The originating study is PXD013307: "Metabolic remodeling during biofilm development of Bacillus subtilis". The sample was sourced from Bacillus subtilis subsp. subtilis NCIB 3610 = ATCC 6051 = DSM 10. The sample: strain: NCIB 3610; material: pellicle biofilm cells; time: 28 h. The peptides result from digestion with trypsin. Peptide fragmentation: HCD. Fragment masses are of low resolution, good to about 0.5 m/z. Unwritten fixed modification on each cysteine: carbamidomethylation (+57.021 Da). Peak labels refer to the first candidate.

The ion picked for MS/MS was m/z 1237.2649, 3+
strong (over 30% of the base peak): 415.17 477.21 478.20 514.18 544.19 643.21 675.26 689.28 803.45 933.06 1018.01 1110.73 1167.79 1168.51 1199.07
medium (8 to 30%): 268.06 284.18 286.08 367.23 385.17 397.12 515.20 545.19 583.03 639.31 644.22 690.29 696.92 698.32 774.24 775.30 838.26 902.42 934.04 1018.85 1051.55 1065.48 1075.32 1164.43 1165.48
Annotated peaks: 477.21 -> y4, 689.28 -> y6 +PD, 803.45 -> y7 +N, 902.42 -> y8 +V, 933.06 -> y15 2+, 1018.01 -> y17 2+ +AV, 1167.79 -> y20 2+ +DAL, 284.18 -> b3 +VPS, 385.17 -> b4 +T, 514.18 -> b5 +E, 643.21 -> b6 +E, 774.24 -> b7 +M, 1164.43 -> b10 +YNI, 639.31 -> b11 2+ +I, 367.23 -> b4-H2O, 478.20 -> y4 M+1, 644.22 -> b6 M+1, 690.29 -> y6 M+1
Top candidate: VPSTEEMYNIIVDALAVCPTDRFWVNPDCGLK
Probability correct: 90%
Share of listed intensity explained: 51% | Backbone bonds with an ion: 14 of 31 | Protein match: 5-methyltetrahydropteroyltriglutamate--homocysteine methyltransferase (metE, P80877) | Residues: 702-733